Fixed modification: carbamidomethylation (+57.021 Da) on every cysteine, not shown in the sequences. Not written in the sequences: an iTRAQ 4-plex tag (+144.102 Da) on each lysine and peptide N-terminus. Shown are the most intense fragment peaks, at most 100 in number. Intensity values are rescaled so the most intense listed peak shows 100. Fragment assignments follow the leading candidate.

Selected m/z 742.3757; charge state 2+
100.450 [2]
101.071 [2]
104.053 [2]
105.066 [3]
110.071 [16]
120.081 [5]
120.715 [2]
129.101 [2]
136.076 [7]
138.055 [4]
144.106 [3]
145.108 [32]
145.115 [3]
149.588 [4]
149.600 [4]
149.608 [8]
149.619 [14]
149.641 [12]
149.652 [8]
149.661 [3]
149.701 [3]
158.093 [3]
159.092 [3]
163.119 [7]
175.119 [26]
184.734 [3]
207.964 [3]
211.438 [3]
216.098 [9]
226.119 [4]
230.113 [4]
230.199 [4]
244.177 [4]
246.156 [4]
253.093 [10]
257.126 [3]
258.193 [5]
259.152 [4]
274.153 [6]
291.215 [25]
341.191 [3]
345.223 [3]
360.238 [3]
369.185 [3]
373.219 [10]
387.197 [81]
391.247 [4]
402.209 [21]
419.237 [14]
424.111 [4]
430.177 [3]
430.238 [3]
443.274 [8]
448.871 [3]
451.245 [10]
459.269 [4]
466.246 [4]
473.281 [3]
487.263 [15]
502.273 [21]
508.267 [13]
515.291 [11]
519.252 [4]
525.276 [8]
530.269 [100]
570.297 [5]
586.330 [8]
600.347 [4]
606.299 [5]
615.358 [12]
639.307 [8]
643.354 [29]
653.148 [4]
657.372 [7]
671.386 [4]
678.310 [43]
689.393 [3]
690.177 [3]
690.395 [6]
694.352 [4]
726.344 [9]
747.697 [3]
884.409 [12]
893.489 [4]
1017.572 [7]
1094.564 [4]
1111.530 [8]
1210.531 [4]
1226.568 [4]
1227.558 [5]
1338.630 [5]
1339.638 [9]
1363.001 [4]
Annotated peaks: 291.22 -> y1 +K; 451.25 -> y2 +C; 508.27 -> y3 +G; 639.31 -> y4 +M; 726.34 -> y5 +S; 884.41 -> y7 +GT; 1111.53 -> y10 +GGL; 1226.57 -> y11 +N(deam); 258.19 -> b1 +L; 373.22 -> b2 +N(deam); 430.24 -> b3 +G; 487.26 -> b4 +G; 600.35 -> b5 +L; 657.37 -> b6 +G; 519.25 -> y9-NH3^2; 230.20 -> a1; 345.22 -> a2; 459.27 -> a4; 104.05 -> immonium M; 145.11 -> whole tag
Putative IDs:
1) LN(deam)GGLGTSMGCK | almost certain
Mods: deamidation on N2
Monoisotopic mass: 1482.7414 Da
Error: -3.1 ppm
Bond coverage: 11 of 11
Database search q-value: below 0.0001
Source protein: UTP--glucose-1-phosphate uridylyltransferase (Ugp2, Q91ZJ5)
Residues: 113-124
Species: Mus musculus
Observed mass: 1482.737 Da
Stretches of unproven order: none

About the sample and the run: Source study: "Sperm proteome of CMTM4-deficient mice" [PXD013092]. The sample was sourced from Mus musculus. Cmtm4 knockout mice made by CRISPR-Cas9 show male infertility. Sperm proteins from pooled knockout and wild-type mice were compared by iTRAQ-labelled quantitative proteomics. Sample conditions: material: sperm; itraq mix: Cmtm4 knockout and wild type. The protease here was trypsin. The measurements were made on Q Exactive.